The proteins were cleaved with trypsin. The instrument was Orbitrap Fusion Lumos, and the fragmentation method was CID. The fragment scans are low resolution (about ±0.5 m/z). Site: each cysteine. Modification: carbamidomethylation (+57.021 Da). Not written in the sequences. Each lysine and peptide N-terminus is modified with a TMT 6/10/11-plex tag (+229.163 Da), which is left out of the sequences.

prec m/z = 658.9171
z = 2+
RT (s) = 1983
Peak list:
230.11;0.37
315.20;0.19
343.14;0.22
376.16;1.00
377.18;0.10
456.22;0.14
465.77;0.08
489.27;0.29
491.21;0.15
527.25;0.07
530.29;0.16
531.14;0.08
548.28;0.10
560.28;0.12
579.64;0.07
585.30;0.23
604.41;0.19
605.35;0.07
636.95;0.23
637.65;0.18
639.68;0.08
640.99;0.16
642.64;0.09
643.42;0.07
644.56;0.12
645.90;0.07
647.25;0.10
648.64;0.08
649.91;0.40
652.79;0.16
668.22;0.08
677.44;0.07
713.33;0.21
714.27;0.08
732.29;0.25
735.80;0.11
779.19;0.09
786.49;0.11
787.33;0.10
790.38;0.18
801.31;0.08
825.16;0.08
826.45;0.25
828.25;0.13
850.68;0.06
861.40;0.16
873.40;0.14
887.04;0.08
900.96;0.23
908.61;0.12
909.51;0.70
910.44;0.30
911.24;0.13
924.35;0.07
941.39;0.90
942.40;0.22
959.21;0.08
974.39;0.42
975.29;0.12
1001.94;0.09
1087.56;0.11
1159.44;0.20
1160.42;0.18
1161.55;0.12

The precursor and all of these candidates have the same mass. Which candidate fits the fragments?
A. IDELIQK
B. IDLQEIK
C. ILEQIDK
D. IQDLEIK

C, which is ILEQIDK. Matched b and y ions by option: 4 for A, 6 for B, 12 for C and 6 for D.

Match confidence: confident, 99%
Labelled peaks: {"315.20": "a1", "343.14": "b1", "376.16": "y1", "377.18": "y1 iso1", "456.22": "b2", "491.21": "y2", "585.30": "b3", "604.41": "y3", "605.35": "y3 iso1", "649.91": "parent-H2O²⁺", "713.33": "b4", "714.27": "b4 iso1", "732.29": "y4", "826.45": "b5", "861.40": "y5", "924.35": "b6-NH3", "941.39": "b6", "942.40": "b6 iso1", "974.39": "y6", "975.29": "y6 iso1"}